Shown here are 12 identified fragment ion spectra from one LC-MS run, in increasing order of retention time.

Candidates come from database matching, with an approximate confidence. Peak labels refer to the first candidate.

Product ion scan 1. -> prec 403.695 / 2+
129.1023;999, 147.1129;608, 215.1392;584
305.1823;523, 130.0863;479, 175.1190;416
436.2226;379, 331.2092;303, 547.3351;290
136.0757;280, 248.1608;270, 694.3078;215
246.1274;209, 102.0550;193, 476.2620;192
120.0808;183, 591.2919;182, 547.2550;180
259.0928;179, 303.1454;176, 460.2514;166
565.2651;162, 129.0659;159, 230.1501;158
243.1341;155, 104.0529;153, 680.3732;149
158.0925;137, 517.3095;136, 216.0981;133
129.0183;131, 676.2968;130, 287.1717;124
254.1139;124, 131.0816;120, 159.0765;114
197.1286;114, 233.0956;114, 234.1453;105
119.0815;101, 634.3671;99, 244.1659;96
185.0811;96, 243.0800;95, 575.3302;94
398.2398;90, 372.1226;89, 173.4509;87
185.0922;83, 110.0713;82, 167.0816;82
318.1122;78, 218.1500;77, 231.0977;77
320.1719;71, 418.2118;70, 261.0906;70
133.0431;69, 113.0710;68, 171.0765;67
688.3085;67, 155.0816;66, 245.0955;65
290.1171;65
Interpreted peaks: y1 +R at 175.1190, y3 +GV at 331.2092, y4 +E at 460.2514, y5 +M at 591.2919, b2 +TN at 216.0981, y1-NH3 at 158.0925, y6-NH3 at 688.3085, imm(E) at 102.0550, imm(M) at 104.0529
Top candidate: TNMEGVR
Probability: 0.90
Competing matches: nothing close
Molecular formula: C31H55N11O12S
Theoretical neutral mass: 805.3752 Da
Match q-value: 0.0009
Protein match: AMP-binding enzyme (HMPREF0397_1293, D5RDK8)

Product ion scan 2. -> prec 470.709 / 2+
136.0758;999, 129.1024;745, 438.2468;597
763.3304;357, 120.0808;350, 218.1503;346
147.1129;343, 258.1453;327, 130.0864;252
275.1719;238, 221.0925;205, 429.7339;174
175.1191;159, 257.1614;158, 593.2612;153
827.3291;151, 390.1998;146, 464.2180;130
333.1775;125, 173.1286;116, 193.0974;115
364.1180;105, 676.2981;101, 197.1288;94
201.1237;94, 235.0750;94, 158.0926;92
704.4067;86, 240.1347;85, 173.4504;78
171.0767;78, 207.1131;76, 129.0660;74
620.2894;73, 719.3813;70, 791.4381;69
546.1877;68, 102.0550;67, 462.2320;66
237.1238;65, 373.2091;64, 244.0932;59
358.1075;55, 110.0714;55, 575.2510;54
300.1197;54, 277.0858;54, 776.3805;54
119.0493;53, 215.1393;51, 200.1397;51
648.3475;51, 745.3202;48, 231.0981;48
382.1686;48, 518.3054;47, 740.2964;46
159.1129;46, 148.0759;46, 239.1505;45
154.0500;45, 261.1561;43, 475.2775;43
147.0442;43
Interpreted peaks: y1 +K at 147.1129, y2 +A at 218.1503, y3 +D at 333.1775, y4 +M at 464.2180, y5 +E at 593.2612, y6 +M[Oxidation] at 740.2964, y7 +S at 827.3291, b2 +IS at 201.1237, y1-H2O at 129.1024, y1-NH3 at 130.0864, y2-H2O at 200.1397, y5-H2O at 575.2510, y6-CH4SO at 676.2981, y7-CH4SO at 763.3304, a2 at 173.1286, int(SM[Oxidation]E) at 364.1180, imm(E) at 102.0550
Top candidate: ISM[Oxidation]EMDAK
Probability: 0.99
Competing matches: nothing close
Molecular formula: C37H65N9O15S2
Theoretical neutral mass: 939.4042 Da
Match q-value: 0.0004
Protein match: Lipoprotein (HMPREF0397_0888, D5RCF3)

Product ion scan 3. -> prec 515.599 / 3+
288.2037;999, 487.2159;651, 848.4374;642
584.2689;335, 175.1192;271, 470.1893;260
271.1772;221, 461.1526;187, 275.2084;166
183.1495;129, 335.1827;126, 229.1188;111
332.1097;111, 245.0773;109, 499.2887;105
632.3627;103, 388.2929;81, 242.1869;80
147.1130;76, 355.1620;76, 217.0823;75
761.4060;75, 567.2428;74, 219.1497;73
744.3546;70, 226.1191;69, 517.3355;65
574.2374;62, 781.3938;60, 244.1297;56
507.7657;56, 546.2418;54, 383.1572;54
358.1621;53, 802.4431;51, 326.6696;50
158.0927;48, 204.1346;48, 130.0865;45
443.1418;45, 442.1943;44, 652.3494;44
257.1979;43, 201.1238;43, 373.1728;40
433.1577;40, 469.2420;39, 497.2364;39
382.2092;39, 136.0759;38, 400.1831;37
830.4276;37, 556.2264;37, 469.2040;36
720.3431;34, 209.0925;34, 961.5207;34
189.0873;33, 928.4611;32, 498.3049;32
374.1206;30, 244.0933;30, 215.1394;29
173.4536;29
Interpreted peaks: y1 +K at 147.1130, y2 +K at 275.2084, y3 +L at 388.2929, y4 +E at 517.3355, y5 +D at 632.3627, y6 +E at 761.4060, y7 +S at 848.4374, y8 +I at 961.5207, b2 +DK at 244.1297, b3 +E at 373.1728, b4 +N at 487.2159, b5 +P at 584.2689, y1-NH3 at 130.0865, y2-H2O at 257.1979, y7-H2O at 830.4276, b2-H2O at 226.1191, b3-H2O at 355.1620, b4-H2O at 469.2040, b4-NH3 at 470.1893, b5-NH3 at 567.2428, int(SE-CO) at 189.0873, int(IS) at 201.1238, int(SE) at 217.0823, int(LK) at 242.1869, int(EN) at 244.0933, int(ED) at 245.0773, int(SED) at 332.1097, int(DEL) at 358.1621, int(EDE) at 374.1206, int(SEDE) at 461.1526, int(KENP) at 469.2420
Top candidate: DKENPISEDELKK
Probability: 0.99
Competing matches: nothing close
Molecular formula: C65H109N17O26
Theoretical neutral mass: 1543.7730 Da
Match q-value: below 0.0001
Protein match: Ribosome-recycling factor (frr, Q8R5Z9)

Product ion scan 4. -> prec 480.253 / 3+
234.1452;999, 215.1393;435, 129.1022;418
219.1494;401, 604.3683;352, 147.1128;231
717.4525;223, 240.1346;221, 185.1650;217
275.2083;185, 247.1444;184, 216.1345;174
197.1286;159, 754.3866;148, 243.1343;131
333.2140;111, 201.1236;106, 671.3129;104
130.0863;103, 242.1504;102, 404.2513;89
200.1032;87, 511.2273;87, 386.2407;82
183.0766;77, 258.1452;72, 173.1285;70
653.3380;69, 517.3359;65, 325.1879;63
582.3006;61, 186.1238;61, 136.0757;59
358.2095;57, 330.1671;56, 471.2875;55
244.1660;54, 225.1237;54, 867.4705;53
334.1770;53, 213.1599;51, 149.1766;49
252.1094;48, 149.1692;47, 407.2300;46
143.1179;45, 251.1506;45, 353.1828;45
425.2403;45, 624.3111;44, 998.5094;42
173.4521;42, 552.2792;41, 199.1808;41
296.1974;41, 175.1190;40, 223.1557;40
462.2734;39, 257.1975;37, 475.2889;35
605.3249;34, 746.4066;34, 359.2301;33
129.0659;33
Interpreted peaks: y1 +K at 147.1128, y2 +P at 244.1660, y3 +N at 358.2095, y5 +SH at 582.3006, y6 +A at 653.3380, y7 +T at 754.3866, y8 +I at 867.4705, y9 +M at 998.5094, b2 +AQ at 200.1032, y1-H2O at 129.1022, y1-NH3 at 130.0863, b2-NH3 at 183.0766
Top candidate: AQAGIMITASHNPK
Probability: 0.90
Competing matches: nothing close
Molecular formula: C61H103N19O19S
Theoretical neutral mass: 1437.7398 Da
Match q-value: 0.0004
Protein match: Phosphoglucomutase/phosphomannomutase, alpha/beta/alpha domain II (pgm, D5RAG9)

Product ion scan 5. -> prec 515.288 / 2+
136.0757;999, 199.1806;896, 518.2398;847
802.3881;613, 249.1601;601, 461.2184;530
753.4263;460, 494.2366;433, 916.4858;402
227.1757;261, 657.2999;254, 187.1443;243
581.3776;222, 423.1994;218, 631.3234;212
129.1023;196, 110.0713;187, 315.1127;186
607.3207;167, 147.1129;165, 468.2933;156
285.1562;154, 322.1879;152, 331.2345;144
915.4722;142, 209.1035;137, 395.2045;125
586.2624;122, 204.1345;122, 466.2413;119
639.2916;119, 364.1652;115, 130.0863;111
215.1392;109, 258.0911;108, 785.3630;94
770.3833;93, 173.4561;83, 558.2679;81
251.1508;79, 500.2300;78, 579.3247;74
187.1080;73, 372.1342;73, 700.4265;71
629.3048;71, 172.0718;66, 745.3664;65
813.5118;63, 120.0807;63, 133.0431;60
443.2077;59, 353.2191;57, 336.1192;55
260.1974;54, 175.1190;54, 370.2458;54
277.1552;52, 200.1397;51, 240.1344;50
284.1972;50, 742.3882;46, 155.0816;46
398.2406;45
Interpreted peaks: y1 +K at 147.1129, y2 +L at 260.1974, y3 +A at 331.2345, y4 +H at 468.2933, y5 +L at 581.3776, y7 +GD at 753.4263, y8 +Y at 916.4858, b2 +IY at 277.1552, b7 at 770.3833, y1-H2O at 129.1023, y1-NH3 at 130.0863, a2 at 249.1601, a7 at 742.3882, int(LHA) at 322.1879, int(YGD) at 336.1192, int(GDLH) at 423.1994, imm(H) at 110.0713, imm(Y) at 136.0757
Top candidate: IYGDLHALK
Probability: 0.90
Competing matches: nothing close
Molecular formula: C48H76N12O13
Theoretical neutral mass: 1028.5655 Da
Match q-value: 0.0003
Protein match: ABC transporter, ATP-binding protein (macB, D5RCB2)
Likely also present: ILGNIGPC[Carbamidomethyl]GK, charge 2, m/z 514.78; its peaks: y2 at 204.1345, b2 at 227.1757, b3 at 284.1972, y3 at 364.1652, b4 at 398.2406, y4 at 461.2184, y5 at 518.2398, y6 at 631.3234, y7 at 745.3664, y8 at 802.3881, y9 at 915.4722

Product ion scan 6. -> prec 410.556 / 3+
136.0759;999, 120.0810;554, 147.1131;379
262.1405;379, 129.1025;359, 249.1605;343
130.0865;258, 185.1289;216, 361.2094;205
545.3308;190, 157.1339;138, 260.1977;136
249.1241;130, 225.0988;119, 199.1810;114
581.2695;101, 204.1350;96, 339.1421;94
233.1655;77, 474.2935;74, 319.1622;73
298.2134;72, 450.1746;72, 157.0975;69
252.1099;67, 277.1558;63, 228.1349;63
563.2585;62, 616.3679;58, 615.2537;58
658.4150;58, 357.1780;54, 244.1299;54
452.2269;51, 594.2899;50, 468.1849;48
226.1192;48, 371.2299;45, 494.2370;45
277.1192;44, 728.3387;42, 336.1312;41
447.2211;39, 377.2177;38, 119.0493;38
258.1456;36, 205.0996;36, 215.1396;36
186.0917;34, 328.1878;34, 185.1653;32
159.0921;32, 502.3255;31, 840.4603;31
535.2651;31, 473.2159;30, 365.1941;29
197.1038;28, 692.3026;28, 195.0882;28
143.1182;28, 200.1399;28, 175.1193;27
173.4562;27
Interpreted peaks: y1 +K at 147.1131, y2 +L at 260.1977, y4 +LE at 502.3255, y5 +N at 616.3679, y6^2+ +H at 377.2177, y7 +S at 840.4603, b6 at 728.3387, y1-H2O at 129.1025, y1-NH3 at 130.0865, y3-H2O at 371.2299, a2 at 233.1655, int(SHN) at 339.1421, int(NLE) at 357.1780, int(HNL) at 365.1941, int(SHNL) at 452.2269, int(ESHN) at 468.1849, int(HNLE) at 494.2370, imm(F) at 120.0810
Top candidate: IFESHNLELK
Probability: 0.99
Competing matches: nothing close
Molecular formula: C56H88N14O17
Theoretical neutral mass: 1228.6452 Da
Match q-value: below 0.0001
Protein match: Outer membrane autotransporter barrel domain protein (HMPREF0397_2102, D5RFW7)
Likely also present: YLALVDK, charge 2, m/z 411.24; its peaks: y2 at 262.1405, b2 at 277.1558, y3 at 361.2094, y4 at 474.2935, y5 at 545.3308, y6 at 658.4150

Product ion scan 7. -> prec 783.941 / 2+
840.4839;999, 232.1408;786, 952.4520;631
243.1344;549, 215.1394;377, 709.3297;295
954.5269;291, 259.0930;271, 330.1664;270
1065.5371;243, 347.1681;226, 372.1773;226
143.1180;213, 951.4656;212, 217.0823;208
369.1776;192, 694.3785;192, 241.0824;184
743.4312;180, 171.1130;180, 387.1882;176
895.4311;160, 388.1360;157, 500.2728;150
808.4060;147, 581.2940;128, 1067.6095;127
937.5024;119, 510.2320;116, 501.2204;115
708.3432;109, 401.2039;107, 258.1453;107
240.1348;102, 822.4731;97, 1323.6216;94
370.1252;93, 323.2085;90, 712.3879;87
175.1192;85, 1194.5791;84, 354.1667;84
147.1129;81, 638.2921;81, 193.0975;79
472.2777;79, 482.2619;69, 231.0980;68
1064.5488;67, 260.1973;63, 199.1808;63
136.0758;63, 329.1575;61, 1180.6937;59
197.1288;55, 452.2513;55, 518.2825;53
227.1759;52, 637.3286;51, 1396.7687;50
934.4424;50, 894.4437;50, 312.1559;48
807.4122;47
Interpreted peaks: y1 +K at 147.1129, y2 +L at 260.1973, y4 +EE at 518.2825, y6 +PK at 743.4312, y7 +P at 840.4839, y8 +N at 954.5269, y9 +I at 1067.6095, y10 +L at 1180.6937, y12 +SE at 1396.7687, b2 +AV at 171.1130, b3 +S at 258.1453, b4 +E at 387.1882, b5 +L at 500.2728, y7-H2O at 822.4731, y8-NH3 at 937.5024, b3-H2O at 240.1348, b4-H2O at 369.1776, b5-H2O at 482.2619, a2 at 143.1180, a5 at 472.2777, int(SEL-H2O) at 312.1559, int(PPK) at 323.2085, int(SEL) at 330.1664, int(EEL-H2O) at 354.1667, int(EEL) at 372.1773, int(PPKE) at 452.2513, int(PPKEE) at 581.2940, int(PPKEEL) at 694.3785
Top candidate: AVSELINPPKEELK
Probability: 0.99
Competing matches: nothing close
Molecular formula: C70H119N17O23
Theoretical neutral mass: 1565.8665 Da
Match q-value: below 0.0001
Protein match: Proline--tRNA ligase (proS, Q8RIE2)

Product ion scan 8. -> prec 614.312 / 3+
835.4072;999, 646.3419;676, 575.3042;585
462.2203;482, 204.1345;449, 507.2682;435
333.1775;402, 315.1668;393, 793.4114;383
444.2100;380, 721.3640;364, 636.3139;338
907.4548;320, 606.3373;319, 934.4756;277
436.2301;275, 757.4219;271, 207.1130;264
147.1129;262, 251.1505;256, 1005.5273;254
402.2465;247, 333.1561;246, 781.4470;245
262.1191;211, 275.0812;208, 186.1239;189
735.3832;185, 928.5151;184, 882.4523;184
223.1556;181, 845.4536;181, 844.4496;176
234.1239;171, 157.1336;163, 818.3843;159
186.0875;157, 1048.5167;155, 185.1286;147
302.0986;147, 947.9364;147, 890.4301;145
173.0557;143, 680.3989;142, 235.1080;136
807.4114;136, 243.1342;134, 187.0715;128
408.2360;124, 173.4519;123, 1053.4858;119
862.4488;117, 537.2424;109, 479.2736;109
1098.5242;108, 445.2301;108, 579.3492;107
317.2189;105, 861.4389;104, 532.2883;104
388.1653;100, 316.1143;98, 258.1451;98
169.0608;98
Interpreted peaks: y1 +K at 147.1129, y2 +G at 204.1345, y3 +E at 333.1775, y4 +E at 462.2203, y5 +I at 575.3042, y6 +A at 646.3419, y7 +F at 793.4114, y8 +N at 907.4548, b2 +GQ at 186.0875, b4 +LH at 436.2301, b5 +A at 507.2682, b6 +V at 606.3373, b7 +D at 721.3640, b8 +N at 835.4072, b9 +V at 934.4756, b10 +N at 1048.5167, y2-H2O at 186.1239, y3-H2O at 315.1668, y4-H2O at 444.2100, y8-NH3 at 890.4301, y8-H2O^2+ at 445.2301, b2-NH3 at 169.0608, b8-NH3 at 818.3843, a4 at 408.2360, a5 at 479.2736, a8 at 807.4114, int(AI-CO) at 157.1336, int(AI) at 185.1286, int(EG) at 187.0715, int(LH-CO) at 223.1556, int(NF-CO) at 234.1239, int(IE) at 243.1342, int(LH) at 251.1505, int(NF) at 262.1191, int(EEG) at 316.1143, int(NFA) at 333.1561
Top candidate: GQLHAVDNVNFAIEEGK
Probability: 0.99
Competing matches: nothing close
Molecular formula: C80H125N23O27
Theoretical neutral mass: 1839.9115 Da
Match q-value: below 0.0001
Protein match: ABC transporter, ATP-binding protein (oppF4, D5RBU9)

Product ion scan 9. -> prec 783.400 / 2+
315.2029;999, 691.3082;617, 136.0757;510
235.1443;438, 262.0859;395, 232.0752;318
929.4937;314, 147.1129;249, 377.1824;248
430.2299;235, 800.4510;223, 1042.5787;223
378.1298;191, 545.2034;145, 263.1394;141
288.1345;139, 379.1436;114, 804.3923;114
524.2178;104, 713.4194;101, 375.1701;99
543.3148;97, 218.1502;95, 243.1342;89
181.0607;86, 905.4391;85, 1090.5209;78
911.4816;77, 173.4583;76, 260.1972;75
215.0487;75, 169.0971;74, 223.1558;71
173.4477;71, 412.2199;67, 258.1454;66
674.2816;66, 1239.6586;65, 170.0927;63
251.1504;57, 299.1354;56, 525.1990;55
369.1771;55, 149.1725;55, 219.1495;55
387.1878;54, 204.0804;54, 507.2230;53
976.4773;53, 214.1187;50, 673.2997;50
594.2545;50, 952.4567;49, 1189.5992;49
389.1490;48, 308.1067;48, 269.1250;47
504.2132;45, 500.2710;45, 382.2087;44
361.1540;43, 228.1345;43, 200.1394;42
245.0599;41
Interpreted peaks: y1 +K at 147.1129, y2 +A at 218.1502, y3 +P at 315.2029, y4 +D at 430.2299, y5 +I at 543.3148, y7 +GI at 713.4194, y8 +S at 800.4510, y9 +E at 929.4937, y10 +I at 1042.5787, b2 +YV at 263.1394, b3 +N at 377.1824, b4 +M[Oxidation] at 524.2178, y2-H2O at 200.1394, y4-H2O at 412.2199, y9-H2O at 911.4816, y12-CH4SO at 1239.6586, a2 at 235.1443, int(PA) at 169.0971, int(VN) at 214.1187, int(IE) at 243.1342, int(SGI) at 258.1454, int(NM[Oxidation]) at 262.0859, int(VNM[Oxidation]) at 361.1540, int(NM[Oxidation]I) at 375.1701, int(IESG) at 387.1878, int(NM[Oxidation]IE) at 504.2132, imm(Y) at 136.0757
Top candidate: YVNM[Oxidation]IESGIIDPAK
Probability: 0.99
Competing matches: nothing close
Molecular formula: C69H112N16O23S
Theoretical neutral mass: 1564.7807 Da
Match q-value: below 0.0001
Protein match: Chaperonin GroEL (groEL, Q8R5X7)
Likely also present: AC[Carbamidomethyl]FVNATLPSNMDK, charge 2, m/z 784.37; its peaks: b2 at 232.0752, b3 at 379.1436, y4 at 507.2230, y5 at 594.2545, y6 at 691.3082, y7 at 804.3923, y8 at 905.4391, y9 at 976.4773, y10 at 1090.5209

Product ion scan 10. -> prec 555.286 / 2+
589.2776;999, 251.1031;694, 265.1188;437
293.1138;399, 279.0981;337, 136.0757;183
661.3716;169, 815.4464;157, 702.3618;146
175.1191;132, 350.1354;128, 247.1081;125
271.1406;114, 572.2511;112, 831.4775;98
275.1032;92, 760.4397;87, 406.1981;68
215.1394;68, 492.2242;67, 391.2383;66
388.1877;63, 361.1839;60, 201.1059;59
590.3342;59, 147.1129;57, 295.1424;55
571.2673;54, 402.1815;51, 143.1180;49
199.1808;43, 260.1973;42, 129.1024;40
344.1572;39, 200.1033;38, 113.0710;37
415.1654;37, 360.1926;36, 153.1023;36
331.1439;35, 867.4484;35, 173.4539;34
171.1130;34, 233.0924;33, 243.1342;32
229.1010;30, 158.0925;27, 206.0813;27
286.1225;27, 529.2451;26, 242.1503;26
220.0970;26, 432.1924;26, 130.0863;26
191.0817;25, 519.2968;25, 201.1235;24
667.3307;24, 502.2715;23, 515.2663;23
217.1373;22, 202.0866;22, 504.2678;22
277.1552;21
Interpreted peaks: y1 +K at 147.1129, y2 +L at 260.1973, y3 +M at 391.2383, y4 +Q at 519.2968, y5 +A at 590.3342, y6 +A at 661.3716, y7 +V at 760.4397, y8 +A at 831.4775, b2 +DY at 279.0981, b3 +A at 350.1354, y1-H2O at 129.1024, y1-NH3 at 130.0863, y4-NH3 at 502.2715, a2 at 251.1031, int(AVA) at 242.1503, int(AAQ) at 271.1406, int(AQM) at 331.1439, int(AAQM) at 402.1815, imm(Y) at 136.0757
Top candidate: DYAVAAQMLK
Probability: 0.99
Competing matches: nothing close
Molecular formula: C49H80N12O15S
Theoretical neutral mass: 1108.5587 Da
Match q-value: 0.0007
Protein match: Riboflavin biosynthesis protein RibBA (ribA, D5RAX5)
Likely also present: EYLIPMGER, charge 2, m/z 554.28; its peaks: y1 at 175.1191, b2 at 293.1138, y3 at 361.1839, b3 at 406.1981, y4 at 492.2242, y5 at 589.2776, y6 at 702.3618, y7 at 815.4464

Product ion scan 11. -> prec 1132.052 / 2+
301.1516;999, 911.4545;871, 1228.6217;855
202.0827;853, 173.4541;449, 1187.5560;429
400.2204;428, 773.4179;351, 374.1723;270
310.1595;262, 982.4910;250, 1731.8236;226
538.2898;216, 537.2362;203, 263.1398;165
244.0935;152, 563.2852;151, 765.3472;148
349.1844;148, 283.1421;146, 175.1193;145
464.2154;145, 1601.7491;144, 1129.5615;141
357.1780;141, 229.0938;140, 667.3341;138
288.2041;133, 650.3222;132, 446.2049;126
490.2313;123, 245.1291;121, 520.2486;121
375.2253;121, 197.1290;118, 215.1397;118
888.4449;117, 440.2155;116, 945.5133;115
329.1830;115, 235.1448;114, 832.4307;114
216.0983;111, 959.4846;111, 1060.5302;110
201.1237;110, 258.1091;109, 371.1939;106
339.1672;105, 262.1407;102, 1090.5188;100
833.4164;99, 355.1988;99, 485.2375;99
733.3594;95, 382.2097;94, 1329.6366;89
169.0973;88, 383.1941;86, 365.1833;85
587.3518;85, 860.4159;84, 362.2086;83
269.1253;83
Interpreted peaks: y2 +DK at 262.1407, y3 +L at 375.2253, y4 +Y at 538.2898, y5 +E at 667.3341, y7 +PF at 911.4545, y8 +A at 982.4910, y9 +F at 1129.5615, y11 +AE at 1329.6366, y14 +GTN at 1601.7491, b2 +SN at 202.0827, b3 +V at 301.1516, b4 +V at 400.2204, b5 +Y at 563.2852, b3-H2O at 283.1421, b4-H2O at 382.2097, b4-NH3 at 383.1941, int(VVY) at 362.2086, int(PFE) at 374.1723, int(PFEY) at 537.2362, int(PFEYL) at 650.3222, int(PFEYLD) at 765.3472
Top candidate: SNVVYVGTNAEFAPFEYLDK
Probability: 0.99
Competing matches: nothing close
Molecular formula: C105H151N23O33
Theoretical neutral mass: 2262.0845 Da
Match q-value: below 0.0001
Protein match: ABC transporter, substrate-binding protein, family 3 (cjaC, D5RDT5)

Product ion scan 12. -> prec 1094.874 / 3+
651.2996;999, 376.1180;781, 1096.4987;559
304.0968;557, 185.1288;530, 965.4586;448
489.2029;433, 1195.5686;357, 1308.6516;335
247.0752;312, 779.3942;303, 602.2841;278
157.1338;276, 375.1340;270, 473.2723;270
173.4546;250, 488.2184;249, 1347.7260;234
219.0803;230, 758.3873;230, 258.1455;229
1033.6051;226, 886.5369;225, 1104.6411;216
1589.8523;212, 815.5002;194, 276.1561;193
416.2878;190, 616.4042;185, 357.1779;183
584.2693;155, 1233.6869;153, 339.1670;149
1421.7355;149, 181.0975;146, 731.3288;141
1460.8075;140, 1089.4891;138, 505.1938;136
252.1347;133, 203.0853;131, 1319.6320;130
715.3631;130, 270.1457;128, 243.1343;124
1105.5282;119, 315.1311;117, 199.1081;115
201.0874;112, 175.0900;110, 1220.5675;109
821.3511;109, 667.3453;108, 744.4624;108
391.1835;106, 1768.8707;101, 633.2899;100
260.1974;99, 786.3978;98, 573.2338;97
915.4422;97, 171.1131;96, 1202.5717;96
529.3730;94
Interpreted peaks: y2 +EK at 276.1561, y3 +D at 391.1835, y5 +PY at 651.2996, y6 +K at 779.3942, y8 +GE at 965.4586, y9 +M at 1096.4987, y10 +V at 1195.5686, y11 +L at 1308.6516, y12 +L at 1421.7355, b2 +IA at 185.1288, b5 +MGD at 488.2184, b12 at 1089.4891, b13 +I at 1202.5717, y2-H2O at 258.1455, y5-H2O at 633.2899, a2 at 157.1338, int(PTA-H2O) at 252.1347, int(PTA) at 270.1457, int(MGD) at 304.0968, int(PTAS) at 357.1779, int(AMGD) at 375.1340, int(PYDE) at 505.1938
Top candidate: IAMGDPTASSSAIAELTNMLLVMGEKPYDEK
Probability: 0.90
Competing matches: nothing close
Molecular formula: C141H232N34O49S3
Theoretical neutral mass: 3281.5870 Da
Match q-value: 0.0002
Protein match: ABC transporter, solute-binding protein (HMPREF0397_0709, D5RBX4)

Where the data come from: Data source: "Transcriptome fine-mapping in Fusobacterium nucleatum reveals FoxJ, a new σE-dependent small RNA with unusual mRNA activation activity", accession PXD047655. Sample organism: Fusobacterium nucleatum subsp. nucleatum ATCC 23726. Sample conditions: strain: ATCC 23726; material: cells; genome: NZ_CP028109.1. Cleavage enzyme: trypsin. Fragmentation: HCD; instrument: Orbitrap Fusion.